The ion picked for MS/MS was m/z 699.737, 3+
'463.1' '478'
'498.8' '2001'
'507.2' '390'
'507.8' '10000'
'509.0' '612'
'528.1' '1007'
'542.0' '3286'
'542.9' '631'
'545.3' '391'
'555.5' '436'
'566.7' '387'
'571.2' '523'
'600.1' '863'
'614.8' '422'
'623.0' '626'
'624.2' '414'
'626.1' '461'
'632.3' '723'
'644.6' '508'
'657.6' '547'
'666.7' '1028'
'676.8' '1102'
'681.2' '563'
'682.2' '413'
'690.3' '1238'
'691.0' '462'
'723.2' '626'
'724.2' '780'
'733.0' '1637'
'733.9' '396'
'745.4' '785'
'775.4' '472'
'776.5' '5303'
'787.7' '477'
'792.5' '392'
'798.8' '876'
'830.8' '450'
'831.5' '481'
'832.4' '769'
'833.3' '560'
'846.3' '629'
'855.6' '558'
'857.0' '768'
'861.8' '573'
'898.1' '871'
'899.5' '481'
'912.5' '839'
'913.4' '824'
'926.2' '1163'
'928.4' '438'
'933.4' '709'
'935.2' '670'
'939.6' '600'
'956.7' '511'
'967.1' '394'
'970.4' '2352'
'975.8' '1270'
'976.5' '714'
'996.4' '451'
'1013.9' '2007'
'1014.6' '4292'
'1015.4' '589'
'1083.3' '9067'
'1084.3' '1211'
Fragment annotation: 545.3 -> y5; 632.3 -> y6 +S; 745.4 -> y7 +I; 1014.6 -> y10 +PAT; 507.8 -> y10++; 1013.9 -> y20++; 571.2 -> b6; 970.4 -> b10; 542.0 -> b11++ +I; 676.8 -> b14++ +PAT; 776.5 -> b16++ +IS; 898.1 -> b18++ +EL; 498.8 -> y10-H2O++; 912.5 -> y18-H2O++; 798.8 -> y16-NH3++ or y16-H2O++; 1015.4 -> y10 M+1
Ranking: {"AIADLSKDVGIPATISELGVK": 0.99}
PTMs: none
Calculated monoisotopic mass: 2096.1729 Da
Intensity explained: 48%
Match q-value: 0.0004
Protein match: Lactaldehyde reductase (C8U37_110110, A0A2T5IK45)
Position in protein: 326-346
Order taken from the database: I2-S6, K7-G10, P12-T14, E17-L18, G19-K21

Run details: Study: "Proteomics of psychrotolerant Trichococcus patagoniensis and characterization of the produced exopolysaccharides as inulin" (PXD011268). Organism of origin: Trichococcus patagoniensis. The study examines cold adaptation in the psychrotolerant bacterium Trichococcus patagoniensis, which grows best at 30 °C but can grow below 0 °C and produces exopolysaccharide in the cold. Proteomes of cells grown at 0 °C and 30 °C were compared in quadruplicate cultures. Each sample was split into 4 gel slices, and the exopolysaccharide was characterised. Sample conditions: strain: DSM 18806T; material: cells; treatment: growth at 30 °C; extract: French press lysate, in-gel tryptic digest; fraction: gel slice c. Digestion of the proteins employed trypsin. Spectra were acquired by CID fragmentation; the instrument was LTQ Orbitrap. Fragment tolerance: 0.5 m/z.